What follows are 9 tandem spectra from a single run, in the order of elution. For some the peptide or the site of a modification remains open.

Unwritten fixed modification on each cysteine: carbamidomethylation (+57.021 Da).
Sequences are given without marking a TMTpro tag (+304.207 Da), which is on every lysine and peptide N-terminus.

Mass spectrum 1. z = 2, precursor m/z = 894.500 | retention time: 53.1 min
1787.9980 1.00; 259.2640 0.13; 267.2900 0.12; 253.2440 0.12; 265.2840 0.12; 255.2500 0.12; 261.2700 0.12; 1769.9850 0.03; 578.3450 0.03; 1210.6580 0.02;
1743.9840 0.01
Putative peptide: TTAPGSSATTGTK
Assignment confidence: uncertain, 60%
Measured neutral mass: 1786.985 Da
Annotation: b3 578.35, y10 1210.66, precursor 1788.00

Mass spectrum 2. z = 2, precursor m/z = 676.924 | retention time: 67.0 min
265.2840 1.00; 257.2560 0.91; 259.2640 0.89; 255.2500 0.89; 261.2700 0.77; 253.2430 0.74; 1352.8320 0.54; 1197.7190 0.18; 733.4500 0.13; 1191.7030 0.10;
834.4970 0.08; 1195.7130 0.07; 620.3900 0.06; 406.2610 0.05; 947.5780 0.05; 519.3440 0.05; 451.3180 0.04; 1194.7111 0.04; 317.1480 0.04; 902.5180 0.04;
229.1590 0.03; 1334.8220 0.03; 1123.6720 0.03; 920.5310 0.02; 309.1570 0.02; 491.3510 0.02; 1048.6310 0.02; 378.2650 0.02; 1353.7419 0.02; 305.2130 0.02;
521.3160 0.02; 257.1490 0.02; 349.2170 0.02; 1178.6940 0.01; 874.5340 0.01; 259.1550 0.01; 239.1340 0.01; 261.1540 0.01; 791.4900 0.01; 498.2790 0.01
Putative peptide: TLTGPQK
Assignment confidence: probable, 90%
Formula: C48[13C]14H107N11[15N]4O17
Measured neutral mass: 1351.833 Da
Annotation: cleaved tag 305.21, a1 378.27, b1 406.26, y1 451.32, a2 491.35, b2 519.34, b3 620.39, y4 733.45, y5 834.50, a6 874.53, b6 902.52, y6 947.58, precursor 1352.83

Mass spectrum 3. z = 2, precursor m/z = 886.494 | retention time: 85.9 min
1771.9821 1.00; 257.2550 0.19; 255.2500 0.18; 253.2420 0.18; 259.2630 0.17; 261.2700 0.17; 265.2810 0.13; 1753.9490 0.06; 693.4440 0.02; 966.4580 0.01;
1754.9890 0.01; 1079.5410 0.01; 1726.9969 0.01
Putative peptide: CNTNTAIELK
Assignment confidence: uncertain, 60%
Measured neutral mass: 1770.973 Da
Annotation: y3 693.44, b6 966.46, b7 1079.54, precursor 1771.98

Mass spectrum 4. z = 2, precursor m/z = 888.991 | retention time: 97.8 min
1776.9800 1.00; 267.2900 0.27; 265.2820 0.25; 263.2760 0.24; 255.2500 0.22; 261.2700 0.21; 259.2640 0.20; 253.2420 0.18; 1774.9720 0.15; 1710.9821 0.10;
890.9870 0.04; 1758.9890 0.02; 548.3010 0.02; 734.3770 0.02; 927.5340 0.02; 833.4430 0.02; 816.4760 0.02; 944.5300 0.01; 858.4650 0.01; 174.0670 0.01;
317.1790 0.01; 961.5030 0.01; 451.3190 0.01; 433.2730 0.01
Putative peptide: QDWVQTYTK
Assignment confidence: probable, 90%
Formula: C69[13C]14H127N15[15N]4O23
Protein: C-C motif chemokine (LOC100763833, G3GTT2)
Measured neutral mass: 1775.967 Da
Annotation: b1 433.27, y1 451.32, b2 548.30, b3 734.38, y4 816.48, b4 833.44, y5 944.53, b5 961.50, precursor 1776.98

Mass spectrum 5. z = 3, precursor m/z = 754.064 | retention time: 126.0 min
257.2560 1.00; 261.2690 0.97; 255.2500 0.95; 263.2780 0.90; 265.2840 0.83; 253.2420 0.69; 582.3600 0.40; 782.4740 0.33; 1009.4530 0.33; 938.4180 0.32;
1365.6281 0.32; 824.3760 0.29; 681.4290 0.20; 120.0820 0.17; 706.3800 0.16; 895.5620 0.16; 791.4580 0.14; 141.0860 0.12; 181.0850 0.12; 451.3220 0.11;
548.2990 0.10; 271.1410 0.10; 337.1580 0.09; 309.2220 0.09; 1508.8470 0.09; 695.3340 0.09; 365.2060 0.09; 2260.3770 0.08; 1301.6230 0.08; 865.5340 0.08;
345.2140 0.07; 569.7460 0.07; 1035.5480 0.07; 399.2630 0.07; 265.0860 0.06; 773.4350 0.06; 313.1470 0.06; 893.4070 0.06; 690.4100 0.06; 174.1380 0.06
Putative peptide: AGDM[+15.9949]ENAENILTVMK
Assignment confidence: secure, 99%
Formula: C83[13C]14H164N20[15N]4O32S2
Protein: Leucine-rich PPR motif-containing protein, mitochondrial (Lrpprc, G3GV47)
Measured neutral mass: 2259.170 Da
Annotation: y1 451.32, b3 548.30, y2 582.36, y3 681.43, b4 695.33, y4 782.47, b5 824.38, y5 895.56, b6 938.42, b7 1009.45, b10-CH4SO 1301.62, b10 1365.63

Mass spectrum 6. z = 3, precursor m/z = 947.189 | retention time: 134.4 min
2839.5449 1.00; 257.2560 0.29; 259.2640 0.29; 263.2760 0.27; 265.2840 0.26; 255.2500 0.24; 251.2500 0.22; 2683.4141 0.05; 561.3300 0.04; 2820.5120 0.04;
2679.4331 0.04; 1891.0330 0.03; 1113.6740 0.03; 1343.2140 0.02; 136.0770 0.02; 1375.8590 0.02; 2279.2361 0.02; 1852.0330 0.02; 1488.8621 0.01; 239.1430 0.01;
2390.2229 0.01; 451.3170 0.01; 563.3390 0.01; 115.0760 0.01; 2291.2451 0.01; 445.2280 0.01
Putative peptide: NAAPCAVSYLLFDKDDK
Assignment confidence: probable, 90%
Formula: C109[13C]21H206N24[15N]6O37S
Measured neutral mass: 2838.545 Da
Annotation: imm. Y 136.08, y1 451.32, b3 561.33, y4 1113.67, y7 1488.86, y10 1852.03, y14 2279.24, precursor 2839.54

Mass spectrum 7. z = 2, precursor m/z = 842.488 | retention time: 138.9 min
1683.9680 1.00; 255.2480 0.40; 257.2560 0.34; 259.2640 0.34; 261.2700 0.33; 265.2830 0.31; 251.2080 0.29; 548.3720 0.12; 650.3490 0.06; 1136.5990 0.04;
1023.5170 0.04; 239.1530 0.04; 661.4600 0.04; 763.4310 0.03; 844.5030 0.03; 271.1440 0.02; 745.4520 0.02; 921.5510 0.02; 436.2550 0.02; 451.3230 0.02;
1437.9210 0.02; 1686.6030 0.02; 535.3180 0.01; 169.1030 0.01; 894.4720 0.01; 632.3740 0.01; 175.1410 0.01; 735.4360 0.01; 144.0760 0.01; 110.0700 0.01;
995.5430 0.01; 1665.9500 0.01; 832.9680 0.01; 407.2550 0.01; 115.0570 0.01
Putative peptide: MVDIMELPK
Assignment confidence: probable, 90%
Formula: C63[13C]14H132N12[15N]4O20S2
Protein: Replication protein A 14 kDa subunit (Rpa3, G3HJH9)
Measured neutral mass: 1682.961 Da
Annotation: b1 436.26, y1 451.32, b2 535.32, y2 548.37, b3 650.35, y3 661.46, a4 735.44, b4 763.43, b5 894.47, b6 1023.52, b7 1136.60, precursor 1683.97

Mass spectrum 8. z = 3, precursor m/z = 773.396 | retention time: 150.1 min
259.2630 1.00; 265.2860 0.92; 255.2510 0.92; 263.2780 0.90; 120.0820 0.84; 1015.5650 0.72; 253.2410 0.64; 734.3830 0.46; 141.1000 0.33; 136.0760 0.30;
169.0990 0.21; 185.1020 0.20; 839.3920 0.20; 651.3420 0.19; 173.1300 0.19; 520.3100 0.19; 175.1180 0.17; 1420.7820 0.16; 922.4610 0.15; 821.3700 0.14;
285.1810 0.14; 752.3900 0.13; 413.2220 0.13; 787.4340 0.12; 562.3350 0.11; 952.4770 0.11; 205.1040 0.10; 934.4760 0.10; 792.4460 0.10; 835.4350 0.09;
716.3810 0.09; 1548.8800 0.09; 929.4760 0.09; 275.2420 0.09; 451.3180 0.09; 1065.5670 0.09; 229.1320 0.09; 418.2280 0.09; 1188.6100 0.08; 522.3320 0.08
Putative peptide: SQMTTSFTDPAISMDLLR
Assignment confidence: probable, 90%
Formula: C93[13C]7H165N23[15N]2O33S2
Measured neutral mass: 2317.166 Da
Annotation: imm. F 120.08, y1 175.12, b3 651.34, y6 734.38, b4 752.39, b6-H2O 922.46, y9 1015.57

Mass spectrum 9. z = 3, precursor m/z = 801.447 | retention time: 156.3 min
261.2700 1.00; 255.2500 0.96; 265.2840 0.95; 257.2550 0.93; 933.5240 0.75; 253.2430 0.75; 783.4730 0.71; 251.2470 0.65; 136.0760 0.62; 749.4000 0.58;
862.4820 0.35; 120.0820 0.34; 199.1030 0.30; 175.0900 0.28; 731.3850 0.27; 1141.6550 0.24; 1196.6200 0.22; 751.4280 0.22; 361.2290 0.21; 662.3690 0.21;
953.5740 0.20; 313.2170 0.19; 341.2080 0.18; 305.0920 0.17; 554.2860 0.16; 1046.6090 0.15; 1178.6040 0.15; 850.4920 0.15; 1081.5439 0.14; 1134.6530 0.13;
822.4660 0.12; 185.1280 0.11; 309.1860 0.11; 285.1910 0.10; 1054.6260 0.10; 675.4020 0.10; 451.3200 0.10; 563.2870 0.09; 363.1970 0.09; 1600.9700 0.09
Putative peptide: ELDSLALSQSTGLPTLSLPR
Assignment confidence: probable, 90%
Formula: C99[13C]7H181N25[15N]2O35
Measured neutral mass: 2401.319 Da
Annotation: b3 662.37, b4-H2O 731.39, b4 749.40, y7 783.47, b5 862.48, b6 933.52, y9 953.57, b7 1046.61, y10 1054.63, y11 1141.66
Probably mixed in: IAEGFSDTALIMVDNAK/3 at m/z 801.77, with y1 451.32, b4 675.40, y4 751.43, b5 822.47, y5 850.49, b9 1196.62

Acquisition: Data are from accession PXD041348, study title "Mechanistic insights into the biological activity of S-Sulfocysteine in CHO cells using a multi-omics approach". The sample was prepared from Cricetulus griseus. The study examines how S-sulfocysteine, a cysteine derivative used in feeds, is taken up and metabolized by antibody-producing CHO-K1 GS cells during a fed-batch process. Cells fed cysteine or S-sulfocysteine were sampled over culture days for metabolomics and TMT-based proteomics. These runs are high-pH fractions of one TMT-multiplexed day-10 proteome sample. Sample details: run type: fraction series; strain: CHO-K1 GS; material: cells; extract: tryptic peptides, high pH reversed-phase fraction; fraction: fraction 3. Digestion: trypsin. Acquisition was done on timsTOF Pro.